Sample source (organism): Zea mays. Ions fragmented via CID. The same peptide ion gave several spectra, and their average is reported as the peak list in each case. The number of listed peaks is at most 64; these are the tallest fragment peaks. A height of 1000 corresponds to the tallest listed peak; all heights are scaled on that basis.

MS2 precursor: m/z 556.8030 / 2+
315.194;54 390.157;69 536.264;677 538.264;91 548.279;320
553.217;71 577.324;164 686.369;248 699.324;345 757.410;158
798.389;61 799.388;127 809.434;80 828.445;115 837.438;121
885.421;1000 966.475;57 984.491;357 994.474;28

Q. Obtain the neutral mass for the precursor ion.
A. The neutral mass is 1111.591 Da, from (m/z − 1.00728) × 2.

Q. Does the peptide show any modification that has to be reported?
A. No, nothing to report.

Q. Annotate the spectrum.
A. 315.194 [b(3)]; 390.157 [PYE internal]; 536.264 [y(4)]; 548.279 [prec-NH3(2+)]; 553.217 [YPYE internal]; 577.324 [b(5)]; 699.324 [y(5)]; 798.389 [y(6)]; 809.434 [a(7)]; 837.438 [b(7)]; 885.421 [y(7)]; 966.475 [b(8)]; 984.491 [y(8)]

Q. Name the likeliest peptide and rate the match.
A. KVSVYPYEK
Estimated probability: 99%

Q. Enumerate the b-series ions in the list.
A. b3, b5, b7 and b8.

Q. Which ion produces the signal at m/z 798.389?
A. The ion y(6) gives the peak at m/z 798.389; it corresponds to the last 6 residues (VYPYEK), charge 1+.